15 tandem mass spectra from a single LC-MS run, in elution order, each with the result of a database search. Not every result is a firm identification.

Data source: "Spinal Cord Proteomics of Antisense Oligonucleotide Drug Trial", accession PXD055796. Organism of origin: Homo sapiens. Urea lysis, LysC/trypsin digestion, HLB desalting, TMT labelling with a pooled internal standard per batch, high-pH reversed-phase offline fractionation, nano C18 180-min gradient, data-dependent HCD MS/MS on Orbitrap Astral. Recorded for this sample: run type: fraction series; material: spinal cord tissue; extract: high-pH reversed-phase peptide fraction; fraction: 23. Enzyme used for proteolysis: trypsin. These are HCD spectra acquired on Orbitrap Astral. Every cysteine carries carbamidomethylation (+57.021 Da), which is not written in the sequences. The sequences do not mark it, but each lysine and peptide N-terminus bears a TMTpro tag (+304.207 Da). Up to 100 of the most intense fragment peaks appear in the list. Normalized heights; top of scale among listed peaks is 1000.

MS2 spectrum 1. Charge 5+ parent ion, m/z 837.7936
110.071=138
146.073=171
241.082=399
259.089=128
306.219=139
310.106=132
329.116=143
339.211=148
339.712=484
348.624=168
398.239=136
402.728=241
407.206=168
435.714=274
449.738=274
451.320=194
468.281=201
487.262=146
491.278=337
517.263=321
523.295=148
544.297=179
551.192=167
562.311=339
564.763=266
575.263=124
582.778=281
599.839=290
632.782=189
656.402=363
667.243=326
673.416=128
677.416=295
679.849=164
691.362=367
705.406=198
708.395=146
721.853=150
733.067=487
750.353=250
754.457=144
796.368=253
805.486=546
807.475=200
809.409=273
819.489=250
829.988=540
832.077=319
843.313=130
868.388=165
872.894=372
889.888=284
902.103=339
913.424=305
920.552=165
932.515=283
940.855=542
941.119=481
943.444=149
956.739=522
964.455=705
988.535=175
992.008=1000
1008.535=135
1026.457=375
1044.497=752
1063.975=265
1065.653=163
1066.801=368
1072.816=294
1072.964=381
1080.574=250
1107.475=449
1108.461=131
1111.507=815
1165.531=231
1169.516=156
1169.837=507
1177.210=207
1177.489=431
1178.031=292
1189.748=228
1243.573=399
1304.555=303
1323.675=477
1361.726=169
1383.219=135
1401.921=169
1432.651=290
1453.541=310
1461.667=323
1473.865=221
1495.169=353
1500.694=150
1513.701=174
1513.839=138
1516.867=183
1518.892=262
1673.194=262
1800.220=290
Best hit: GEAEQSEEEADEEDKAEDAREEEYEPEK selected as M+2 (35%)
Interpreted peaks:
- y3^2+ M+1, 339.712
- b4, 691.362
- b3, 562.311
- y17^3+, 902.103
- b2, 491.278
- y3, 677.416
- y1, 451.320
- b25^3+, 1169.516
- y3^2+, 339.211

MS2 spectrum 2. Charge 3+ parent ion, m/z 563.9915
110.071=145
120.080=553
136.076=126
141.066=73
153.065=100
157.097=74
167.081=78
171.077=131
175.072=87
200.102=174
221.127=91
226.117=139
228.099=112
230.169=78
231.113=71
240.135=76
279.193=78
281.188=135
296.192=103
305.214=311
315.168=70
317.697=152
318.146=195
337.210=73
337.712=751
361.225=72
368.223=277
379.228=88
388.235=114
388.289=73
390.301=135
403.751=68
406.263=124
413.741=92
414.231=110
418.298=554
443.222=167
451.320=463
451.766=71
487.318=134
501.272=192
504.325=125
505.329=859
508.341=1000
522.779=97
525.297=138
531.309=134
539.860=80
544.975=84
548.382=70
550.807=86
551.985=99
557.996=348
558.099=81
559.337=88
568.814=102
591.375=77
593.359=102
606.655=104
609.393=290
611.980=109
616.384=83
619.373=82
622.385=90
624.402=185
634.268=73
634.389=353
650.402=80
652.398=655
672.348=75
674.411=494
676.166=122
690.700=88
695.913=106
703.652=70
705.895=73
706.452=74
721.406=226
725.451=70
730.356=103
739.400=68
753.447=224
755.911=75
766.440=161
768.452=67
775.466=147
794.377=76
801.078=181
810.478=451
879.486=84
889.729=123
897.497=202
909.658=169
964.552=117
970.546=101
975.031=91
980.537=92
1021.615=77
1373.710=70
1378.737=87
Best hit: no reliable match

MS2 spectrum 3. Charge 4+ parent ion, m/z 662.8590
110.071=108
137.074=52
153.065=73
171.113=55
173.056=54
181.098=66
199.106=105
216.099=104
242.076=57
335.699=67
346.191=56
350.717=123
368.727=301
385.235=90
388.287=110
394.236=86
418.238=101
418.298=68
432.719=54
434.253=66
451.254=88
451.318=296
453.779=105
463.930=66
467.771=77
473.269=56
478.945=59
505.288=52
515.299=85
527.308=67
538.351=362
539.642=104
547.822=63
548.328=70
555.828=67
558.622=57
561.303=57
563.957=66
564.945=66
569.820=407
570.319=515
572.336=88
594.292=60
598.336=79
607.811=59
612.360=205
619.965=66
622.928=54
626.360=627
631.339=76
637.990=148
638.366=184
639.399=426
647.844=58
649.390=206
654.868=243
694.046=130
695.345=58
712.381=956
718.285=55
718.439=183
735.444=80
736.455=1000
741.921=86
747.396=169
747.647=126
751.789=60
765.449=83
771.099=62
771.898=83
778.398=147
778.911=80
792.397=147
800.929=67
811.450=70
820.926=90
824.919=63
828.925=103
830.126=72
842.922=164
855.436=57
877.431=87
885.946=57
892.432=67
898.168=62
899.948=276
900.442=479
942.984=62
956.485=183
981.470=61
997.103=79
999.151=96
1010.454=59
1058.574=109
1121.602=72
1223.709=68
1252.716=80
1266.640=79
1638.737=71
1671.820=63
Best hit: RYPNVFGIGDCTNLPTSK selected as M+1 (99%)
Interpreted peaks:
- y4, 736.455
- b10^2+, 712.381
- b8^2+, 626.360
- b7^2+ M+1, 570.319
- b13^2+ M+1, 900.442
- y3, 639.399
- b7^2+, 569.820
- y2, 538.351
- y4^2+, 368.727
- y1, 451.318
- b13^2+, 899.948
- b9^2+, 654.868
- b14^2+, 956.485
- y4-H2O, 718.439
- b12^2+, 842.922
- b11^2+, 792.397
- int(PT), 199.106
- int(TN), 216.099
- b4^2+, 418.238
- b5^2+, 467.771
- b7-NH3, 1121.602
- int(PT-H2O), 181.098
- b7-NH3^2+, 561.303
- int(GI), 171.113
- int(GD), 173.056

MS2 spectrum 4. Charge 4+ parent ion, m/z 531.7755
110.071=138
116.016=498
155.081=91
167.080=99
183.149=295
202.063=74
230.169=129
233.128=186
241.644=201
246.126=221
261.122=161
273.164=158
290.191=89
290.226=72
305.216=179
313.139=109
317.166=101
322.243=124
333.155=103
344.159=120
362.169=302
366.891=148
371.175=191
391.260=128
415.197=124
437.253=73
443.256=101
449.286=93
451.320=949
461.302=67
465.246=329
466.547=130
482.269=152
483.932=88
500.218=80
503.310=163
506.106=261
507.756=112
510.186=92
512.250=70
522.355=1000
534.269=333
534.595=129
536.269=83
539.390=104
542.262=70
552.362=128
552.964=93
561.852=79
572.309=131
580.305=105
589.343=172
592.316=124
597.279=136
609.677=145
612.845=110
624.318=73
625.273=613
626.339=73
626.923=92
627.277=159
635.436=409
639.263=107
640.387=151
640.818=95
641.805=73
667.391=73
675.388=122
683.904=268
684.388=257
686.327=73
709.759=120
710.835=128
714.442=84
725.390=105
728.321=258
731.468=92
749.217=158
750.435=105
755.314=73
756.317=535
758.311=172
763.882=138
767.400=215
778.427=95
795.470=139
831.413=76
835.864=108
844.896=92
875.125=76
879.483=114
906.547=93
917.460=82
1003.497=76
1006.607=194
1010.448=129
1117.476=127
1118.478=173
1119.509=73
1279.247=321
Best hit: CCMPYTPICIAK selected as M+2 (99%)
Interpreted peaks:
- y2, 522.355
- y1, 451.320
- b2, 625.273
- b3, 756.317
- y3, 635.436
- b1, 465.246
- int(PYT), 362.169
- a3, 728.321
- int(PIC), 371.175
- cleaved tag, 305.216
- b6 M+1, 1118.478
- y6^2+, 503.310
- y4, 795.470
- a2, 597.279
- int(PYTPI), 572.309
- b6, 1117.476
- y9-NH3^2+, 675.388
- int(PYT-H2O), 344.159
- a1, 437.253

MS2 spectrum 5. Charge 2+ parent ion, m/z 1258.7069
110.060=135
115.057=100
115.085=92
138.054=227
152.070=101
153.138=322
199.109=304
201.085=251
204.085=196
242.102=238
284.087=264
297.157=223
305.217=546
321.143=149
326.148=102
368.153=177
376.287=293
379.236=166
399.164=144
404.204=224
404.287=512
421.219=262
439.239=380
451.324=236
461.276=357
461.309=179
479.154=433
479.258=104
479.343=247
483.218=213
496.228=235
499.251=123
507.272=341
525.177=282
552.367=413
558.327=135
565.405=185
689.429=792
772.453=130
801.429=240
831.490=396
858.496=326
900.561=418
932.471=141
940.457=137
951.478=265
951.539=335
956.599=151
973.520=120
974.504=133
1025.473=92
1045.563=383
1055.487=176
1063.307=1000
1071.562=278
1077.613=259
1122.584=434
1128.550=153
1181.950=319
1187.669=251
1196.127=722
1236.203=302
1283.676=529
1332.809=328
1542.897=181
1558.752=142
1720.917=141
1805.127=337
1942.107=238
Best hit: VGNPWDPNVLYGPLHTK selected as M+1 (90%)
Interpreted peaks:
- y3, 689.429
- cleaved tag, 305.217
- b9, 1283.676
- b1, 404.287
- y2, 552.367
- b5, 858.496
- a1, 376.287
- y1, 451.324
- int(PWDP), 496.228
- y11, 1542.897
- b2, 461.309
- y6, 956.599
- b3-NH3, 558.327
- b6, 973.520

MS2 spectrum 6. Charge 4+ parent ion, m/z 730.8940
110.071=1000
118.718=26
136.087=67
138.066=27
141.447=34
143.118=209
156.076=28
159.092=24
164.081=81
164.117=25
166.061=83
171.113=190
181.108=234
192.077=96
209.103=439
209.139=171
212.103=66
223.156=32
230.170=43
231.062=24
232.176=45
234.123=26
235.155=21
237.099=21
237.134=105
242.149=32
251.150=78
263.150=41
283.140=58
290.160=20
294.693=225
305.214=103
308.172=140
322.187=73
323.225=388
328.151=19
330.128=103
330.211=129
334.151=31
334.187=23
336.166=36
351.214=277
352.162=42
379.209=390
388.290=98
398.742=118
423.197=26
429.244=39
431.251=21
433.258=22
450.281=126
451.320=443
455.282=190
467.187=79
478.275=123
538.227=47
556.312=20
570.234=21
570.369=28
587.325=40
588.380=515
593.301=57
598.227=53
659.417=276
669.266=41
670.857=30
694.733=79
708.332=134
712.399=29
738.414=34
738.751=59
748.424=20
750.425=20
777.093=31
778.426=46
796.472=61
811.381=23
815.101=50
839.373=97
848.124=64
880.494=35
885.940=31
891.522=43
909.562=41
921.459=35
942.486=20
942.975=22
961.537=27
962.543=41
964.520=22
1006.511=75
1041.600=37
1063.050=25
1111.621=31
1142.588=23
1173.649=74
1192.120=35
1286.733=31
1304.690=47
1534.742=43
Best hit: AVAHVDDMPNALSALSDLHAHK (90%)
Interpreted peaks:
- imm(H), 110.071
- y2, 588.380
- y1, 451.320
- y3, 659.417
- y2^2+, 294.693
- y5^2+, 455.282
- int(VAH), 308.172
- y3^2+, 330.211
- y4^2+, 398.742
- cleaved tag, 305.214
- int(VDD), 330.128
- int(HVDD), 467.187
- b17^2+, 1006.511
- int(LHA), 322.187
- y4, 796.472
- int(PNA), 283.140
- int(HVD), 352.162
- y5, 909.562
- y14-H2O^2+, 880.494
- y7, 1111.621
- y2-H2O, 570.369
- int(AHVD), 423.197
- b18^2+, 1063.050
- y7^2+, 556.312
- y11^2+, 748.424

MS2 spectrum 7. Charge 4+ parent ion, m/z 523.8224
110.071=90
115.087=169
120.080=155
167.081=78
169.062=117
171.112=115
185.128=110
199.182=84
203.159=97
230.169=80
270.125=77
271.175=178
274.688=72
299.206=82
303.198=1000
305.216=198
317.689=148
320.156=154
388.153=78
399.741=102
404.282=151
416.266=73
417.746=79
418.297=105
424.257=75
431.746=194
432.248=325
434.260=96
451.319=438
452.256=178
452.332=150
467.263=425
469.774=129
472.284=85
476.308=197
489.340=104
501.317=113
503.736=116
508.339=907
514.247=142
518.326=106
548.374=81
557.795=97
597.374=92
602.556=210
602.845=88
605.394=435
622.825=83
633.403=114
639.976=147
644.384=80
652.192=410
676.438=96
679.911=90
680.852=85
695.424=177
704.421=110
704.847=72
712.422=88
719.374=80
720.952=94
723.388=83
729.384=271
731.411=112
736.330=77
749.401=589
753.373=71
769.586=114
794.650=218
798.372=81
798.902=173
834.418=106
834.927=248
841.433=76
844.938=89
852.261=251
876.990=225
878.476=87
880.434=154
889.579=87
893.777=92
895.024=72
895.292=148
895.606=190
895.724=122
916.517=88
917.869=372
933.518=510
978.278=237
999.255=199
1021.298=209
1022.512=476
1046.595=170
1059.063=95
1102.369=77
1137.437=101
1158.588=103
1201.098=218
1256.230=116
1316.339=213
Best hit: ELSDIALRIVAPGK selected as M+2 (90%)
Interpreted peaks:
- y3^2+, 303.198
- y2, 508.339
- b4, 749.401
- b6, 933.518
- y1, 451.319
- y3, 605.394
- cleaved tag, 305.216
- b7, 1046.595
- y4, 676.438
- b1, 434.260

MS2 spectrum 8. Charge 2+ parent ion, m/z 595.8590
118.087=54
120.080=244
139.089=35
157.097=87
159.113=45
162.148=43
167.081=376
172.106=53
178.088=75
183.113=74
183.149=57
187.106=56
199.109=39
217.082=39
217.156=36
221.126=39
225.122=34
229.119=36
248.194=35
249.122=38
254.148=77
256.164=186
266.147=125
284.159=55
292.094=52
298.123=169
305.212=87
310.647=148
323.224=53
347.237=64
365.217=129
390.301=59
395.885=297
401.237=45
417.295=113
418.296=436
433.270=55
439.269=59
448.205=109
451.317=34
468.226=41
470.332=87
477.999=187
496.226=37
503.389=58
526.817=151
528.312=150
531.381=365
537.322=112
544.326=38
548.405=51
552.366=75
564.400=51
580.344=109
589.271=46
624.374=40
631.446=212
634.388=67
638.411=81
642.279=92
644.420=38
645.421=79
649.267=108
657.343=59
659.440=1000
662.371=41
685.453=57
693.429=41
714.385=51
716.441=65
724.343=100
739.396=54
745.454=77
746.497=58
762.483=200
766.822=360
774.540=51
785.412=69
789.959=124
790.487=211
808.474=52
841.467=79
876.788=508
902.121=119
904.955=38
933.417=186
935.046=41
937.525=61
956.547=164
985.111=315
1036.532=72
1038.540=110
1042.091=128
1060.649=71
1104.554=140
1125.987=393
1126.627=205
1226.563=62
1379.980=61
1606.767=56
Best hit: LLQMPSVV (98%)
Interpreted peaks:
- b3, 659.440
- b1, 418.296
- b2, 531.381
- a3, 631.446
- b4, 790.487
- a4, 762.483
- b6-H2O, 956.547
- int(PSV-H2O), 266.147
- cleaved tag, 305.212
- a1, 390.301
- a2, 503.389
- int(PSV), 284.159
- y1, 118.087
- y4, 401.237
- y2, 217.156

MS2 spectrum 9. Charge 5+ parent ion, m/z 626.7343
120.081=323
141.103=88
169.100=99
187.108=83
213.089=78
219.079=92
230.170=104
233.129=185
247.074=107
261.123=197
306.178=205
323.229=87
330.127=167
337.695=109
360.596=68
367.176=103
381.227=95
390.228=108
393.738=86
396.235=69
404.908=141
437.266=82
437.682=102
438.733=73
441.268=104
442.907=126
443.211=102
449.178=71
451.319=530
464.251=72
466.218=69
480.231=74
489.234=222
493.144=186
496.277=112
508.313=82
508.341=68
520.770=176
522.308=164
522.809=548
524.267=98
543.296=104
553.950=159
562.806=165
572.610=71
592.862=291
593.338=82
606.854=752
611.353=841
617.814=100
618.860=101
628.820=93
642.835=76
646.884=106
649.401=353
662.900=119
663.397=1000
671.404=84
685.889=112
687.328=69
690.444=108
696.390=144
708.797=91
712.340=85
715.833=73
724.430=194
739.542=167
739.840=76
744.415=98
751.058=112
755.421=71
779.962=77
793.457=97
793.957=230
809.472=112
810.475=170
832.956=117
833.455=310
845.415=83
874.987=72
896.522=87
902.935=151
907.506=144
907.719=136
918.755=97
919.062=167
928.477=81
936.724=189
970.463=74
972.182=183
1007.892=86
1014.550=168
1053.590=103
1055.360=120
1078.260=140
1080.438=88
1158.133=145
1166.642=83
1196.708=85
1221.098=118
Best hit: CFKPALPYLDVDMMDICK selected as M+1 (99%)
Interpreted peaks:
- b6^2+, 663.397
- y2, 611.353
- b5^2+, 606.854
- b3^2+, 522.809
- y1, 451.319
- imm(F), 120.081
- b8^2+ M+1, 793.957
- int(PYLD), 489.234
- y2^2+, 306.178
- y3, 724.430
- int(DMMD), 493.144
- b12^2+, 1014.550
- int(DVD), 330.127
- b10^2+, 907.506
- int(LDVD), 443.211
- b8^2+, 793.457
- y2-H2O, 593.338
- y9^2+, 715.833

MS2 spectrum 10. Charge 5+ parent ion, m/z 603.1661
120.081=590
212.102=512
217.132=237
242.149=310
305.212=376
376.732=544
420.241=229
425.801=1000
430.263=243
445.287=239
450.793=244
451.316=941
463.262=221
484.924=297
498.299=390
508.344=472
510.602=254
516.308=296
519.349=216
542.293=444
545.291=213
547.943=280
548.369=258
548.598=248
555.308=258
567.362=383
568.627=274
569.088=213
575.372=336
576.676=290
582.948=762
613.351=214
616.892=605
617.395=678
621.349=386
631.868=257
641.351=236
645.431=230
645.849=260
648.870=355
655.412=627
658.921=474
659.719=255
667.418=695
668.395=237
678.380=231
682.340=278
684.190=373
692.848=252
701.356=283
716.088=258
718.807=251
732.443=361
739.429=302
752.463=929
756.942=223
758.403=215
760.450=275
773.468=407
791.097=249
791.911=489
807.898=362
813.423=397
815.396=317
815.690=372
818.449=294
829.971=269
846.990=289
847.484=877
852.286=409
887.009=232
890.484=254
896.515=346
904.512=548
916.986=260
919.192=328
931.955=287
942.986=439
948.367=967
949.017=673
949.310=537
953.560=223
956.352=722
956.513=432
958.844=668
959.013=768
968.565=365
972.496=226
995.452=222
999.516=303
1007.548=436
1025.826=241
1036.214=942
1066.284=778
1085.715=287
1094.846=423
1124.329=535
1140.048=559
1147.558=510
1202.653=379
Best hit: KLPGEVTETEVIALGLPFGK selected as M+1 (99%)
Interpreted peaks:
- b2^2+, 425.801
- y1, 451.316
- y4, 752.463
- b7^2+, 667.418
- b6^2+ M+1, 617.395
- y3, 655.412
- b6^2+, 616.892
- imm(F), 120.081
- y4^2+, 376.732
- y2, 508.344
- b9-H2O^2+, 773.468
- b5^2+, 567.362
- cleaved tag, 305.212
- b11^2+, 896.515
- b10^2+, 846.990

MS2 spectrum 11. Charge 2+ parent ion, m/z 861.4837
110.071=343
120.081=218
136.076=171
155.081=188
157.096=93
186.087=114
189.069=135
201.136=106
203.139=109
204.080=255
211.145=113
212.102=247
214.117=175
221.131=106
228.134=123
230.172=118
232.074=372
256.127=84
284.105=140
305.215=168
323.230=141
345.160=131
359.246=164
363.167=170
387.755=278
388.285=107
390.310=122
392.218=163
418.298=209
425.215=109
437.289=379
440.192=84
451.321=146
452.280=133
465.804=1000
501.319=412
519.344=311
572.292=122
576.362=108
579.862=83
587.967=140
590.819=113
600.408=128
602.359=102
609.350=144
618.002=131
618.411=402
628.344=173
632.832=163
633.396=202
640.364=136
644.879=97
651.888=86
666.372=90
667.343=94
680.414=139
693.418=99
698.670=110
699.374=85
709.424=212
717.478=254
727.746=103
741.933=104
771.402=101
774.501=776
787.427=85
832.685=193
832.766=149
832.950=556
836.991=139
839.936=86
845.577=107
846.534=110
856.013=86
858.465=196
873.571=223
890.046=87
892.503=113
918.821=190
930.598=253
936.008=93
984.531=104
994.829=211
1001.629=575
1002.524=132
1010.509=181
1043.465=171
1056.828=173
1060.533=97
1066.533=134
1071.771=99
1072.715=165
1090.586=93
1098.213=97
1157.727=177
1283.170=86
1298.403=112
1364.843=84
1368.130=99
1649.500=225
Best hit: ITVVGVGAVGMACAI (99%)
Interpreted peaks:
- b5, 774.501
- b8, 1001.629
- b3, 618.411
- b2, 519.344
- b4, 717.478
- b7, 930.598
- b6, 873.571
- b1, 418.298
- b10, 1157.727
- int(GVG), 214.117
- y3, 363.167
- cleaved tag, 305.215
- y3-H2O, 345.160
- b3-H2O, 600.408
- int(VGA), 228.134
- y2, 203.139
- a6, 845.577

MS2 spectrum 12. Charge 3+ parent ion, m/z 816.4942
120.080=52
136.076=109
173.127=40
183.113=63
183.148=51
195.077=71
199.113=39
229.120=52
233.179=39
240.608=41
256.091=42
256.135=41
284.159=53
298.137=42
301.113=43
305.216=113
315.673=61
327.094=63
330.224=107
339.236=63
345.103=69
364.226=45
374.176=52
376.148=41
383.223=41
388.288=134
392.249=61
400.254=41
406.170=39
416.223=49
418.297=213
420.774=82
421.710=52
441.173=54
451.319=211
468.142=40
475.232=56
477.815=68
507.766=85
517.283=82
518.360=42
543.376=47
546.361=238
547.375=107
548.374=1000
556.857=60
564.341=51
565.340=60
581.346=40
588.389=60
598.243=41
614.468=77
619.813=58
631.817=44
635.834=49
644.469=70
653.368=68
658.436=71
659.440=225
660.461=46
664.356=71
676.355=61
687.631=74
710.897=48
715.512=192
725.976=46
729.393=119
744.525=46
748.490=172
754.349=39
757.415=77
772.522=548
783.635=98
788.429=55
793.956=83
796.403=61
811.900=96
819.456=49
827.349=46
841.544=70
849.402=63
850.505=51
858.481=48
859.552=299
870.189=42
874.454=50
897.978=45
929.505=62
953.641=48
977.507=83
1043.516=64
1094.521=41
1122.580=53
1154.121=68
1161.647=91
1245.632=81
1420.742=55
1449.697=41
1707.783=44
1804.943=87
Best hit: LQILSLRDN(deam)DLISLPK (45%); alternatively LQILSLR(cit)DNDLISLPK (40%)
Interpreted peaks (first sequence):
- y2, 548.374
- b4, 772.522
- b5, 859.552
- b2, 546.361
- b3, 659.440
- b1, 418.297
- y1, 451.319
- y4, 748.490
- cleaved tag, 305.216
- b11^2+, 793.956
- b5-H2O, 841.544
- b12^2+, 850.505
- a4, 744.525
- a2, 518.360

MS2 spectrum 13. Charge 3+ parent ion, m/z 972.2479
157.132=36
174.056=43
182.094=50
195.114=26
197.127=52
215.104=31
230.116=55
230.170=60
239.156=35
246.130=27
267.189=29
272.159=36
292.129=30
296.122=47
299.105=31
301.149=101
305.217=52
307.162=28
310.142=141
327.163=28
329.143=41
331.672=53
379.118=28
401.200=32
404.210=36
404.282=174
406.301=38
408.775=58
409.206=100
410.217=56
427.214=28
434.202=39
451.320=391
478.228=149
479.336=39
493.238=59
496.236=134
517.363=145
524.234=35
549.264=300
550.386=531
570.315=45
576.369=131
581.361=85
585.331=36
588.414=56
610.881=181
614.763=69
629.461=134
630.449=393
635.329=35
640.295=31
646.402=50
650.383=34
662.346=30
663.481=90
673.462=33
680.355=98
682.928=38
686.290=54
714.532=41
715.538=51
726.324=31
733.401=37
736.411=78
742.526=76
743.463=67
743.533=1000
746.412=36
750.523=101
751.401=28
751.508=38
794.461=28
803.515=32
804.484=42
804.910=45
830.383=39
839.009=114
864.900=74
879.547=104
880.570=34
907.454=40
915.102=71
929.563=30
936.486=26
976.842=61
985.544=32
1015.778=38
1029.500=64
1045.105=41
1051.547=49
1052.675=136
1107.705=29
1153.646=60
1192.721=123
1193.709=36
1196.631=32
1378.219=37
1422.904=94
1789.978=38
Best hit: VLLLPPDVSALATQAEIESIVK (99%)
Interpreted peaks:
- b4, 743.533
- y2, 550.386
- b3, 630.449
- y1, 451.320
- b1, 404.282
- b2, 517.363
- int(PPD), 310.142
- b7, 1052.675
- int(PPDVS), 496.236
- y8, 1192.721
- y5, 879.547
- int(ATQ), 301.149
- int(PPDV), 409.206
- b11, 1422.904
- y3, 663.481
- a4, 715.538
- int(QAE), 329.143
- int(SAL), 272.159
- y2-NH3^2+, 267.189
- y12-H2O^2+, 794.461

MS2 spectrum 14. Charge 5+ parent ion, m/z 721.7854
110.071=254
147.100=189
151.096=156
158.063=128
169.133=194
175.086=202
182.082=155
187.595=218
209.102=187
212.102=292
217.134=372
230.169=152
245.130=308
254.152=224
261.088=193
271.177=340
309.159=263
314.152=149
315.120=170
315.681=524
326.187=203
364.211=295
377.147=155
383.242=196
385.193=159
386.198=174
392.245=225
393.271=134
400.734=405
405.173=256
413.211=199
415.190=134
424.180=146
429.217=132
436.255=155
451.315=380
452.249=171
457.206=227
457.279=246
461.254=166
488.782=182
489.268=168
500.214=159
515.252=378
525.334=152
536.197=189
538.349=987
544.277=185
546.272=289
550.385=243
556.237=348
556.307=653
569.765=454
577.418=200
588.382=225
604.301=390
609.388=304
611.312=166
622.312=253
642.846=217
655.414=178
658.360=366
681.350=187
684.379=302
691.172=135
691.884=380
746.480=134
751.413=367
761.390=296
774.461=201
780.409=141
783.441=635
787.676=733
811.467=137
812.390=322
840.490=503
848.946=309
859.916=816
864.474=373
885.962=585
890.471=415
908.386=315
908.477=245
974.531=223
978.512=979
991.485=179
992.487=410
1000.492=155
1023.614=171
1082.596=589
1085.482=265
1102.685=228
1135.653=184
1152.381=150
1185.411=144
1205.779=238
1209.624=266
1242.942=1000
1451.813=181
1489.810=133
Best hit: VSMELGGLAPFIVFDSANVDQAVAGAMASK selected as M+1 (85%)
Interpreted peaks:
- y2, 538.349
- b7, 978.512
- y1, 451.315
- b5, 864.474
- b4, 751.413
- y3, 609.388
- y12, 1451.813
- y7-H2O^2+, 461.254
- y5, 811.467

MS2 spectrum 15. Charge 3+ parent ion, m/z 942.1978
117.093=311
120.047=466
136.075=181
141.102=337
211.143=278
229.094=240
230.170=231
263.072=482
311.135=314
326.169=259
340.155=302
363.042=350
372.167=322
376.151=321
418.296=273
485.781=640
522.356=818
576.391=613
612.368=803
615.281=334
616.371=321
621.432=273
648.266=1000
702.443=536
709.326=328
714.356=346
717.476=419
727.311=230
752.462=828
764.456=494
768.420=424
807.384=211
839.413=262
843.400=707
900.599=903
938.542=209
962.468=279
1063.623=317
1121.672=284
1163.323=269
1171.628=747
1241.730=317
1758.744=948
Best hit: GQLVPLETVLDM(ox)LRDAMVAK selected as M+1 (55%)
Interpreted peaks:
- y4, 752.462
- y2, 522.356
- b4, 702.443
- b9, 1241.730
- y3, 621.432
- y6, 938.542